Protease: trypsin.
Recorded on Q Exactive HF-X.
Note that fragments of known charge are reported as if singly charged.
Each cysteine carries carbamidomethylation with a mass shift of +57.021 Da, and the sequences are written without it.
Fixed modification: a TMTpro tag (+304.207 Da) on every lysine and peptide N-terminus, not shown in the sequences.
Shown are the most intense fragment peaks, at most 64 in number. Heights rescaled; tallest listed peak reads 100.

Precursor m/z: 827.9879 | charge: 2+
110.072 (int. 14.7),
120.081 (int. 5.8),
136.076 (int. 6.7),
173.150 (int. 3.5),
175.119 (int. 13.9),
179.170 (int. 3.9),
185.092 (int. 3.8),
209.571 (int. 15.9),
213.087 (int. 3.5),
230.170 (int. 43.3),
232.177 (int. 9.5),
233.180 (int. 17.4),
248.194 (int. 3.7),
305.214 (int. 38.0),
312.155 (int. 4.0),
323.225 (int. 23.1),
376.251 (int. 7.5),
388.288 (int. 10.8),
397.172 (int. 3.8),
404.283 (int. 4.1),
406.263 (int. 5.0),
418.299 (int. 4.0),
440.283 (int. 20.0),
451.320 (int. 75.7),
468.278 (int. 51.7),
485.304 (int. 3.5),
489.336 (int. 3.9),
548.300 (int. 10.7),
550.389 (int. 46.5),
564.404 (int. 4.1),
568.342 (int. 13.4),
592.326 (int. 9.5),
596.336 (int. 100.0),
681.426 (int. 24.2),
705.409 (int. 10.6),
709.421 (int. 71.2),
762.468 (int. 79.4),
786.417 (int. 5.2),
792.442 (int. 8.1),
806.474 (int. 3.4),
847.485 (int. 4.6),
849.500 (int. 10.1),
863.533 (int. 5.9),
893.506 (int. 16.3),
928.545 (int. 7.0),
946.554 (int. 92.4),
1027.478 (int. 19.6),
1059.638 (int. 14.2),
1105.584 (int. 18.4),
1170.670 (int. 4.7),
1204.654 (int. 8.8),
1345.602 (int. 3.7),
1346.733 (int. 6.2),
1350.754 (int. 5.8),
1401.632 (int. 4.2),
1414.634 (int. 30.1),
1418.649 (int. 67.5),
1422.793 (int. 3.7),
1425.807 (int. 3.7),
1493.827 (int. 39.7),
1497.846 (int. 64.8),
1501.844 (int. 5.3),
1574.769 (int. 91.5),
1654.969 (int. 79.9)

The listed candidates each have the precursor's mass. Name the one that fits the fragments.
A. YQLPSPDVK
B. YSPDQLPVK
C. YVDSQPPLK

Answer: A (YQLPSPDVK).

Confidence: 99%
Matched peaks: 451.320 = y1 | 550.389 = y2 | 762.468 = y4 | 849.500 = y5 | 946.554 = y6 | 1059.638 = y7 | 468.278 = b1 | 596.336 = b2 | 709.421 = b3 | 806.474 = b4 | 893.506 = b5 | 1105.584 = b7 | 1204.654 = b8 | 928.545 = y6-H2O | 1170.670 = y8-NH3 | 440.283 = a1 | 568.342 = a2 | 681.426 = a3 | 1654.969 = parent | 185.092 = int PS | 213.087 = int PD | 312.155 = int PDV | 397.172 = int PSPD | 136.076 = immonium Y | 305.214 = tag ion